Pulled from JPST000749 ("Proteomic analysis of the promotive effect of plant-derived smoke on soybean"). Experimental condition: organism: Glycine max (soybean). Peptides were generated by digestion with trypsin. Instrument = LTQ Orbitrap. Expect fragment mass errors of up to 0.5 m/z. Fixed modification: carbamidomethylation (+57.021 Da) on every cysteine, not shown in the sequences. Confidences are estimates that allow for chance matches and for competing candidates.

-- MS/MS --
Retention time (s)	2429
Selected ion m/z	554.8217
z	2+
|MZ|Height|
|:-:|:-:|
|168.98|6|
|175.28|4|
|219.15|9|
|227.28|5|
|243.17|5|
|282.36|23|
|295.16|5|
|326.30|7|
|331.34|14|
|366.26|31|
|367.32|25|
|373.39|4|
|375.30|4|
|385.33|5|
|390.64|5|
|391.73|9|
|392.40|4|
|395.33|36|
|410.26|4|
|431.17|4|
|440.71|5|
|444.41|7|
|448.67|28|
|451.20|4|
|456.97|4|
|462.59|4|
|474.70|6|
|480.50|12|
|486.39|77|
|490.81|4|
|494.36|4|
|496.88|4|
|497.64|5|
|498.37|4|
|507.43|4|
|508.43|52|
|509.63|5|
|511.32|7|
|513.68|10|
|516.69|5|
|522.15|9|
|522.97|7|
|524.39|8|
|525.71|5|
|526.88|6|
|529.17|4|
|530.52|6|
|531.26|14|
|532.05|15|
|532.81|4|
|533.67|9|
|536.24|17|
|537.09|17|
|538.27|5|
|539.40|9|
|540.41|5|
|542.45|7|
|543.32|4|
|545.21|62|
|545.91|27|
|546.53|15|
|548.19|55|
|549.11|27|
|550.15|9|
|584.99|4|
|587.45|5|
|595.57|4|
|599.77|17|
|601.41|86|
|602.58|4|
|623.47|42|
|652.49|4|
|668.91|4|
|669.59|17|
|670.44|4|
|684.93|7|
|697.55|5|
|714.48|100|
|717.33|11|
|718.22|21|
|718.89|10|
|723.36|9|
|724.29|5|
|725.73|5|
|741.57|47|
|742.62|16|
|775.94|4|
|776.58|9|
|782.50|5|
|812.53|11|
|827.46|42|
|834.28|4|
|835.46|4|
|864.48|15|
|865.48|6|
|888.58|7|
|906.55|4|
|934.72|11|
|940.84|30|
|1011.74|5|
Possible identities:
1. PALLIDPVDR 99%
Elemental formula: C50H85N13O15; Matched intensity: 37%; Bond coverage: 6 of 9; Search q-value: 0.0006; Precursor neutral mass: 1107.629 Da
Ion assignments: 175.28: y(1); 282.36: b(3); 395.33: b(4); 486.39: y(4); 508.43: b(5); 545.91: precursor-H2O^2; 601.41: y(5); 602.58: y(5) M+1; 623.47: b(6); 714.48: y(6); 827.46: y(7); 934.72: b(9); 1011.74: y(9)